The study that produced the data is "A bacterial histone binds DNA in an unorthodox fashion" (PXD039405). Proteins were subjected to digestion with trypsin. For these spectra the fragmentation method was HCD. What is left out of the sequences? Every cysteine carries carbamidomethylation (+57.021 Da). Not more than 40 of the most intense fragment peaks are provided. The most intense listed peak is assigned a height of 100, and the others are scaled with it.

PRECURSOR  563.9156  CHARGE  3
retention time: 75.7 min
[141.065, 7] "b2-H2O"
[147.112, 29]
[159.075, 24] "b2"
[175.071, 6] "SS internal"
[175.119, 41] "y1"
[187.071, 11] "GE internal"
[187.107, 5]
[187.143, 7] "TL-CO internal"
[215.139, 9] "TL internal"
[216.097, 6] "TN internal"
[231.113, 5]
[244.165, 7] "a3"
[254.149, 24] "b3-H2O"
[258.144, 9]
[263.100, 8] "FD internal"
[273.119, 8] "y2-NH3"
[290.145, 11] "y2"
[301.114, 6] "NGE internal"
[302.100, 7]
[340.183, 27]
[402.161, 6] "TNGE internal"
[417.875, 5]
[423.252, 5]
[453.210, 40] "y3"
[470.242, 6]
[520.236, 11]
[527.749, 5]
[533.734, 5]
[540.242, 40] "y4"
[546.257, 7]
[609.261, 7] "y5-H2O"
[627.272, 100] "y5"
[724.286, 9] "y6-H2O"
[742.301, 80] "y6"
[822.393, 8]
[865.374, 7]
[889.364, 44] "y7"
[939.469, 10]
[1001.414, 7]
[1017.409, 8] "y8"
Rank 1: GTLTNGEQFDSSYDR
Estimated probability: 0.99
Next best: nothing close
PTMs: none
Formula: C70H104N20O29
Mass error: -1.7 ppm
Cleavages seen: 9 of 14
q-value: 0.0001
Stretches of unproven order: G1-T2, L3-E7